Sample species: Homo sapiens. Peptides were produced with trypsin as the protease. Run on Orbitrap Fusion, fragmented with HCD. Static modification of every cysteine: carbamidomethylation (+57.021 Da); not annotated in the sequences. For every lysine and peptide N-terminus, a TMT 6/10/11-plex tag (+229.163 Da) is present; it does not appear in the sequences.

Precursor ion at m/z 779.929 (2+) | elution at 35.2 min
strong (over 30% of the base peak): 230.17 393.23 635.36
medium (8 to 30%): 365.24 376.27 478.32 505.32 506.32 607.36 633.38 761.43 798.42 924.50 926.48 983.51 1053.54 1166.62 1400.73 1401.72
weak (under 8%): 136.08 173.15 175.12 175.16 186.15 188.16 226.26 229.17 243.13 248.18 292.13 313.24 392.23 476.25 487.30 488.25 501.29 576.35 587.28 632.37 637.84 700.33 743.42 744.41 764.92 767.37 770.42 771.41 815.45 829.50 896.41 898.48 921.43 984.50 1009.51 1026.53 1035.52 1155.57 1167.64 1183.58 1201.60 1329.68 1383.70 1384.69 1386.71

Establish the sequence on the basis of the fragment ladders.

For precursor m/z 779.929 and charge 2+: neutral mass 1557.843 Da.

y ladder (C-terminus first), start = water + proton (19.018):
y1 376.27: +357.25 = K(+229.16)
y2 505.32: +129.05 = E
y3 576.35: +71.03 = A
y4 633.38: +57.03 = G
y5 761.43: +128.05 = Q
y6 924.50: +163.07 = Y
y7 1053.54: +129.04 = E
y8 1166.62: +113.08 = L/I
MH+ exceeds the last y ion by 392.23, corresponding to Y with the terminal +229.16

b ladder, starting at 1.007 for a proton, read from the N-terminus:
b1 393.23: +392.22 = Y with the terminal +229.16
b2 506.32: +113.09 = L/I
b3 635.36: +129.04 = E
b4 798.42: +163.06 = Y
b5 926.48: +128.06 = Q
b6 983.51: +57.03 = G
b8 1183.58: +200.07 = a gap, perhaps A + E
What remains between the final b ion and the whole peptide (MH+, less water)? 357.26 = K(+229.16)

Spectrum assigned to YIEYQGAEK (calc. 1557.844 Da). Telling L from I takes more than these masses.

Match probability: 0.99
Ion assignments: 136.08 -> imm Y | 230.17 -> whole tag | 243.13 -> internal IE | 292.13 -> internal YQ | 365.24 -> a(1) | 376.27 -> y(1) | 393.23 -> b(1) | 478.32 -> a(2) | 505.32 -> y(2) | 506.32 -> b(2) | 576.35 -> y(3) | 607.36 -> a(3) | 633.38 -> y(4) | 635.36 -> b(3) | 743.42 -> y(5)-H2O | 744.41 -> y(5)-NH3 | 761.43 -> y(5) | 770.42 -> a(4) | 771.41 -> precursor-NH3++ | 798.42 -> b(4) | 924.50 -> y(6) | 926.48 -> b(5) | 983.51 -> b(6) | 1035.52 -> y(7)-H2O | 1053.54 -> y(7) | 1166.62 -> y(8) | 1183.58 -> b(8)